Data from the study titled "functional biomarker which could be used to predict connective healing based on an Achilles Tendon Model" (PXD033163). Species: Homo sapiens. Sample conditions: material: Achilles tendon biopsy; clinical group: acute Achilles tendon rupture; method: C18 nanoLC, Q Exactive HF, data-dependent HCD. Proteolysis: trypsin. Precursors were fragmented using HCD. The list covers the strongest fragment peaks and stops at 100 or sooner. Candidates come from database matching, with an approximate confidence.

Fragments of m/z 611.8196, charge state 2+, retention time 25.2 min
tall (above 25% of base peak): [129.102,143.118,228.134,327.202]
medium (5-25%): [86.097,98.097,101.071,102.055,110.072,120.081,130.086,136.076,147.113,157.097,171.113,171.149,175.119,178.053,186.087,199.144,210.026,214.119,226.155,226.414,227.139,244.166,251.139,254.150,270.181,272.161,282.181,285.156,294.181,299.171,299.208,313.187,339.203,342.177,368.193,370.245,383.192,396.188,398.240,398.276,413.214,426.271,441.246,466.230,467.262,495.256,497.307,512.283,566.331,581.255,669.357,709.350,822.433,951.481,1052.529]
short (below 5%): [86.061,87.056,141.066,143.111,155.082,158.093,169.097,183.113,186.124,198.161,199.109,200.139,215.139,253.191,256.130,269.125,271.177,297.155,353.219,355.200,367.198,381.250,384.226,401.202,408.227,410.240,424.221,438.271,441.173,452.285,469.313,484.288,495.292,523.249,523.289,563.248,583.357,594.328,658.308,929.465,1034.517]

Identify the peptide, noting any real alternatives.
(cam)-ITEIKDGDFK
Assignment confidence: 0.85

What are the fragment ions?
86.097 L/I immonium, 102.055 E immonium, 120.081 F immonium, 129.102 y1-H2O, 130.086 y1-NH3, 143.118 a1, 147.113 y1, 171.113 b1, 244.166 a2, 254.150 b2-H2O, 272.161 b2, 294.181 y2, 383.192 b3-H2O, 401.202 b3, 466.230 y4, 563.248 y5-H2O, 581.255 y5, 709.350 y6, 822.433 y7, 929.465 b8, 951.481 y8, 1034.517 y9-H2O, 1052.529 y9

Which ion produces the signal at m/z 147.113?
The ion at m/z 147.113 is y1, corresponding to the last residue (K), charge 1+.